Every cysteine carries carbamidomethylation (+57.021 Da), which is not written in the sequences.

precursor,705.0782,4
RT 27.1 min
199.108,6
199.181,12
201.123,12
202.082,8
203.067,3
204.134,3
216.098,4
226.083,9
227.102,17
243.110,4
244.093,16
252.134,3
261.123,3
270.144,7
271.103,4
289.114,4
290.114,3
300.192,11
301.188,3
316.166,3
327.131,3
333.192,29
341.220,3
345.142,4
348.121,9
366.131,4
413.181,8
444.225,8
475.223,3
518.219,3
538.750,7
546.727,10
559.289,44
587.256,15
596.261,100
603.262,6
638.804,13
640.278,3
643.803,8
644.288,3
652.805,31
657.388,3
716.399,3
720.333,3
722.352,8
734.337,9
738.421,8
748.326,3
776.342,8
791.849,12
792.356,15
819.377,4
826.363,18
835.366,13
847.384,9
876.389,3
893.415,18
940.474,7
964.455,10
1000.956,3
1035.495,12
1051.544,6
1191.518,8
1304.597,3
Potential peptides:
  VGGSNHSHATQDLYDSIAAGNYPEWK, firm, 99%
Mods: none
Monoisotopic mass: 2816.2790 Da
Observed mass: 2816.284 Da
Peak annotations:
ion	m/z
y(2)	333.192
y(4)	559.289
y(5)	722.352
y(7)	893.415
y(8)	964.455
y(9)	1035.495
b(8)	776.342
b(9)	847.384
b(11)^2	538.750
b(12)	1191.518
b(12)^2	596.261
b(13)	1304.597
b(13)^2	652.805
b(14)^2	734.337
b(15)^2	791.849
b(16)^2	835.366
y(2)-NH3	316.166
y(3)-H2O	444.225
y(6)-NH3	819.377
y(7)-NH3	876.389
b(12)-H2O^2	587.256
b(13)-H2O^2	643.803
b(13)-NH3^2	644.288
b(16)-H2O^2	826.363
int(PE-CO)	199.108
int(SI)	201.123
int(SN)	202.082
int(DS)	203.067
int(QD-CO)	216.098
int(PE)	227.102
int(AGN)	243.110
int(QD)	244.093
int(YP)	261.123
int(TQD-H2O)	327.131
int(TQD)	345.142
int(YDS-H2O)	348.121
int(YDS)	366.131
int(PEW)	413.181
b(15)^2 13C	792.356

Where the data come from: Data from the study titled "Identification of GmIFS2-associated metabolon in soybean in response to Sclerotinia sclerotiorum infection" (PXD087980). Species sampled: Glycine max. Conditions of this sample: strain: Williams 82; material: stem; genotype: GmIFS2-YFP transgenic; treatment: Sclerotinia sclerotiorum infection; extract: anti-GFP co-immunoprecipitation. Peptides were generated by digestion with trypsin. Acquisition instrument: Q Exactive.